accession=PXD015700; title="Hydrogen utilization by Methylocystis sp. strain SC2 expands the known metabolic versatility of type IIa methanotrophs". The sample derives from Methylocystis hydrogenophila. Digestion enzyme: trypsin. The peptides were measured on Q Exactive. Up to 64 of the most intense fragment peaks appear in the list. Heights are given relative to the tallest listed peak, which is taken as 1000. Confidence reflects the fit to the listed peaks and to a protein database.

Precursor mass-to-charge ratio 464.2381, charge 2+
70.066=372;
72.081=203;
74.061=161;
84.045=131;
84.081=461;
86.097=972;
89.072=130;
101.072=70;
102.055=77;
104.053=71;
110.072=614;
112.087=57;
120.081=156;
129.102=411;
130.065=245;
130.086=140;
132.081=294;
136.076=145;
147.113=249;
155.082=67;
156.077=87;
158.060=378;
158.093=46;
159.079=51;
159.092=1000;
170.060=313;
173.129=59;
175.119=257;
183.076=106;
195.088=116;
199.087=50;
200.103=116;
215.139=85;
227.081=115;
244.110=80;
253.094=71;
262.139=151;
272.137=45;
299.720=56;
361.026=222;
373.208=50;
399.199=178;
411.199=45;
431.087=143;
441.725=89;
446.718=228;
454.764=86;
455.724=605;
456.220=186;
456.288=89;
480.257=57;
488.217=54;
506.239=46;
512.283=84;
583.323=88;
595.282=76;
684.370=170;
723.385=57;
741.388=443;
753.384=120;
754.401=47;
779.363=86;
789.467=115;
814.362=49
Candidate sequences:
* WGTALHDK - firm, 99%
Monoisotopic mass: 926.4610 Da
Precursor mass error: +0.7 ppm
Matched intensity: 51%
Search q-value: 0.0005
Order not shown by the fragments: none
Assigned peaks:
  74.061 Imm-T
  84.081 Imm-K-NH3
  86.097 Imm-L/I
  110.072 Imm-H
  129.102 y1-H2O
  130.086 y1-NH3
  147.113 y1
  159.092 Imm-W
  244.110 b2
  253.094 int(HD)
  262.139 y2
  399.199 y3
  455.724 p-NH3++
  512.283 y4
  583.323 y5
  684.370 y6
  723.385 y7-H2O
  741.388 y7